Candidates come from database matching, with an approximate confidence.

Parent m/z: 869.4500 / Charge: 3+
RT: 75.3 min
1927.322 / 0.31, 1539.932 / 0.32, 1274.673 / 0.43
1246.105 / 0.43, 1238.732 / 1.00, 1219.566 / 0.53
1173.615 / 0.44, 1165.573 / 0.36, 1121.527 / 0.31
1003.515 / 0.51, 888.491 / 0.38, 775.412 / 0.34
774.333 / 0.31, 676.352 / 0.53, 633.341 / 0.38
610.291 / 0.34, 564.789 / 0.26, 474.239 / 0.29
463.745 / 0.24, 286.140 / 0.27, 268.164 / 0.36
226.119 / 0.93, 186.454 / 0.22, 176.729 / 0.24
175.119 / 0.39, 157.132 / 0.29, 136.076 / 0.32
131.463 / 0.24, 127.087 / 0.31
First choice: [+26.0157]-LQVEHPVTEC[+57.0215]ITGLDLVQEMIR (outside chance, 35%)
Peak assignments:
m/z 676.352: y(5)
m/z 1219.566: b(10)
m/z 1003.515: y(8)
m/z 1173.615: y(10)
m/z 1274.673: y(11)
m/z 175.119: y(1)
m/z 633.341: b(5)
m/z 888.491: y(7)
m/z 268.164: b(2)
m/z 610.291: b(10)++
m/z 775.412: y(6)
m/z 286.140: GLD internal

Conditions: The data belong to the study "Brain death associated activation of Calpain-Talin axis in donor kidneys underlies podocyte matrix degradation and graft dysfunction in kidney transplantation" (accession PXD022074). Taxonomy: Homo sapiens. Experimental condition: run type: fraction series; material: kidney cortex biopsy, pooled; fraction: gel slice 10. Proteins were proteolysed with trypsin. The instrument was Q Exactive HF.